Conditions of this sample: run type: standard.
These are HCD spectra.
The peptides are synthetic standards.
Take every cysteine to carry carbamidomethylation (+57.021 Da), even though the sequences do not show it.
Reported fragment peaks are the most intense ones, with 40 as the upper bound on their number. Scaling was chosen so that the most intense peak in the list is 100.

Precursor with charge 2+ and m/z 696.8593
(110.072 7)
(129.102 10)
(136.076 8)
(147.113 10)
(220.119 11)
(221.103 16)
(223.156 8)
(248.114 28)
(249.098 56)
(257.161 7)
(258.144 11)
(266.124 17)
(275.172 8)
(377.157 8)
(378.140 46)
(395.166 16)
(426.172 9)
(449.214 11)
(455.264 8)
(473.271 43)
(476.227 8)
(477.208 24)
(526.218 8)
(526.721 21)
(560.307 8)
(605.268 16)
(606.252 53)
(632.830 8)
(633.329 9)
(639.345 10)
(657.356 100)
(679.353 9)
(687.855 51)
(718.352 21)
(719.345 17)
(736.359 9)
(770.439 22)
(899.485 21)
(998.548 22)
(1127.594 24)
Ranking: {"QHEVEIPSPTQK": "99%"}
Chemical formula: C60H97N17O21
Calculated monoisotopic mass: 1391.7045 Da
Matched intensity: 85%
Observed mass: 1391.704 Da
Identified fragments:
Imm-H	110.072
y_1-H2O	129.102
y_1	147.113
b_2-H2O	248.114
b_2-NH3	249.098
y_2-H2O	257.161
y_2-NH3	258.144
b_2	266.124
y_2	275.172
b_3-H2O	377.157
b_3-NH3	378.140
b_3	395.166
y_4-H2O	455.264
y_4	473.271
b_4-H2O	476.227
b_4-NH3	477.208
y_5	560.307
b_5-H2O	605.268
b_5-NH3	606.252
y_11 2+	632.830
y_11 2+ M+1	633.329
y_6-H2O	639.345
y_6	657.356
precursor-H2O 2+	687.855
b_6-H2O	718.352
b_6	736.359
y_7	770.439
y_8	899.485
y_9	998.548
y_10	1127.594